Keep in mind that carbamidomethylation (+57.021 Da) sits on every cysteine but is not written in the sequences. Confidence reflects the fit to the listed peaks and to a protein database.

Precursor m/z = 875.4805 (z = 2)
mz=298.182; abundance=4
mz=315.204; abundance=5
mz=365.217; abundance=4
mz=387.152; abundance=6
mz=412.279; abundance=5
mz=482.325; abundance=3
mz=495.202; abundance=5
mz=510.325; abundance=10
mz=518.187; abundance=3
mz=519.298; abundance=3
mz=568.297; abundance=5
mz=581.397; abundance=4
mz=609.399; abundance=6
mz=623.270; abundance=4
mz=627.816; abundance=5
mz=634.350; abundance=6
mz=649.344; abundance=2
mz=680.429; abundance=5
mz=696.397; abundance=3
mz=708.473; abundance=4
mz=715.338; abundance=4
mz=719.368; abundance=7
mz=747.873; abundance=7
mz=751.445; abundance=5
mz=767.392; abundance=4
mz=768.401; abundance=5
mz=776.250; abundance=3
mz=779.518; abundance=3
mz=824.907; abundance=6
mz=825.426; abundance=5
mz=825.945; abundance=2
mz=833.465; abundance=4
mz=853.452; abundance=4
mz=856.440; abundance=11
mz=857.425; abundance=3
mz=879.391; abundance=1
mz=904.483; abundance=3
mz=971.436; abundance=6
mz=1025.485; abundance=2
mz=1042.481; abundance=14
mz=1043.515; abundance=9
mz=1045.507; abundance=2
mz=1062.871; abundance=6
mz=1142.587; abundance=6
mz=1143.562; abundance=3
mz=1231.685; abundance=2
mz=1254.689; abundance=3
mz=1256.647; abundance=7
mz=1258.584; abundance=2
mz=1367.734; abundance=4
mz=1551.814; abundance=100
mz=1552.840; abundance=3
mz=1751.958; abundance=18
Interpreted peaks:
y(5): 519.298
y(7): 719.368
y(8): 856.440
y(9): 971.436
y(10): 1042.481
y(12)++: 627.816
y(13): 1367.734
y(15): 1551.814
y(16)++: 825.945
b(6): 609.399
b(7): 708.473
b(8): 779.518
b(12): 1231.685
y(10)-NH3: 1025.485
y(15)-H2O++: 767.392
b(4)-H2O: 365.217
Best match: VVPSLLVADHAESSAVR (confidence 99%)
PTMs: none; Elemental formula: C76H128N22O25; Calculated mass: 1748.9421 Da; Bonds covered: 10 of 16; Precursor neutral mass: 1748.946 Da; Order not fixed by the main ion series: P3-S4, A11-E12, S13-R17

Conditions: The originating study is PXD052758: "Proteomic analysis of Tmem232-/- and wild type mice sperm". Species: Mus musculus. Proteolysis: trypsin. Note that the instrument was timsTOF Pro. Processing: isotope clusters collapsed and converted to charge 1; other peaks left as measured.